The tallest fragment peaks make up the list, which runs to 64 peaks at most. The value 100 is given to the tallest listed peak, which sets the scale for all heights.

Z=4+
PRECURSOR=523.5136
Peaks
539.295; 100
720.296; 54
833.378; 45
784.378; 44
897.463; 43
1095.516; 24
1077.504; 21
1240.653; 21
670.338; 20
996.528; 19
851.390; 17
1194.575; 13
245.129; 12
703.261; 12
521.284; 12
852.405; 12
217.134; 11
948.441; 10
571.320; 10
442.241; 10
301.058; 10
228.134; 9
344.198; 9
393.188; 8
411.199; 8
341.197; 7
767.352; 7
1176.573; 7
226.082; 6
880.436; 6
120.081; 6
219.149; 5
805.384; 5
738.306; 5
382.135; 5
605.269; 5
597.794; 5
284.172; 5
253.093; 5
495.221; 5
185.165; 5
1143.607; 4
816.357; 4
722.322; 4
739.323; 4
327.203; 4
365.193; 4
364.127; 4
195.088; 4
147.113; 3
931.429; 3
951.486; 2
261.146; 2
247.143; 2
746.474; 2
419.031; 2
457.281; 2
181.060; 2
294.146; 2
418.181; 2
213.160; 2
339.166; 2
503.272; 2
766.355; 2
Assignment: ENLEHDLPFVLNMPTGHK - 99%
Molecular formula: C93H143N25O28S
Precursor mass error: -0.1 ppm
Taxon: Trichoplusia ni
Observed mass: 2090.025 Da
Residues whose order the peaks leave open: E1-D6
Peak labels: 120.081 -> immonium F; 147.113 -> y1+; 185.165 -> VL-CO internal; 195.088 -> GH internal; 213.160 -> VL internal; 217.134 -> PF-CO internal; 219.149 -> FV-CO internal; 226.082 -> b2-H2O+; 228.134 -> NL internal; 245.129 -> PF internal; 247.143 -> FV internal; 253.093 -> HD internal; 261.146 -> y5-H2O++; 284.172 -> y2+; 327.203 -> VLN internal; 339.166 -> b3-H2O+; 341.197 -> y3+; 344.198 -> PFV internal; 364.127 -> EHD-H2O internal; 382.135 -> EHD internal; 393.188 -> PTGH internal; 442.241 -> y4+; 457.281 -> LPFV internal; 495.221 -> LEHD internal; 521.284 -> y5-H2O+; 539.295 -> y5+; 571.320 -> PFVLN internal; 597.794 -> b10++; 605.269 -> b5-H2O+; 670.338 -> y6+; 720.296 -> b6-H2O+; 738.306 -> b6+; 767.352 -> y7-NH3+; 784.378 -> y7+; 833.378 -> b7-H2O+; 851.390 -> b7+; 880.436 -> y8-NH3+; 897.463 -> y8+; 948.441 -> b8+; 996.528 -> y9+; 1077.504 -> b9-H2O+; 1095.516 -> b9+; 1143.607 -> y10+; 1176.573 -> b10-H2O+; 1194.575 -> b10+; 1240.653 -> y11+

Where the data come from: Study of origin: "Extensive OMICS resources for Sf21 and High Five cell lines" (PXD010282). Species listed for the study: Spodoptera frugiperda and Trichoplusia ni. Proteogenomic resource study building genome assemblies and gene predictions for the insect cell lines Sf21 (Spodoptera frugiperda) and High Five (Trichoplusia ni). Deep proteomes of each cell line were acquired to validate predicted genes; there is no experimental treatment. Conditions of this sample: strain: High Five; material: cells; extract: tryptic peptides, high pH reversed-phase prefractionated; method: MaxQuant Andromeda peak list, HCD FTMS. Enzyme: trypsin. The software merged each recognised isotope cluster into one peak at charge 1.